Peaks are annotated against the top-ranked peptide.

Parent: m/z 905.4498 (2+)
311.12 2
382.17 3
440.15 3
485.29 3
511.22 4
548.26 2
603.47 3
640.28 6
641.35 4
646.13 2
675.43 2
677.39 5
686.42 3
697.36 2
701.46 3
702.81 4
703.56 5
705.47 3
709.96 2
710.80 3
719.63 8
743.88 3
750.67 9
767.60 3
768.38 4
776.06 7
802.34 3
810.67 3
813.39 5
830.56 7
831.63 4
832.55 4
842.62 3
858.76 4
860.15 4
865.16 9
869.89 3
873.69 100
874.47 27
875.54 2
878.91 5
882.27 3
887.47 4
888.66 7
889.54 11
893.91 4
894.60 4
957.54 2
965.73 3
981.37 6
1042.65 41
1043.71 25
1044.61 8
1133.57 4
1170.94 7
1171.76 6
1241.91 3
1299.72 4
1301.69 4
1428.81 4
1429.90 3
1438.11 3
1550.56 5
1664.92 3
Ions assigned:
mz,ion
311.12,b2
382.17,b3
485.29,y4-17
511.22,b4
603.47,y5
640.28,b5
719.63,b12(2+)
750.67,y13(2+)
768.38,b6
830.56,y7
831.63,y7 isotope
865.16,b7
1042.65,y9
1043.71,y9 isotope
1299.72,y11
1428.81,y12
1429.90,y12 isotope
1550.56,b13
Rank 1: M(ox)YAEEKPDQVTEIIK
Reliability: 99%
Intensity explained: 32%; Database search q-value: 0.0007; Protein: Flagellar M-ring protein (fliF, A0A9P3U153); Species: Clostridioides difficile; Residues the ladder does not order: M1-Y2, Q9-V10, T11-E12, I14-K15

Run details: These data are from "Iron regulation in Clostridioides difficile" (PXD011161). Sample source (organism): Clostridioides difficile 050-P50-2011. The study examines how Clostridioides difficile adapts to iron limitation and what role the ferric uptake regulator Fur plays, using transcriptomics, proteomics and metabolomics. Wild type and a fur mutant were grown in minimal medium with low (0.2 µM) or high (15 µM) iron and harvested in exponential phase. Digestion: trypsin. Fragmentation: CID; instrument: LTQ Orbitrap Elite. The fragment scans are low resolution (about ±0.5 m/z).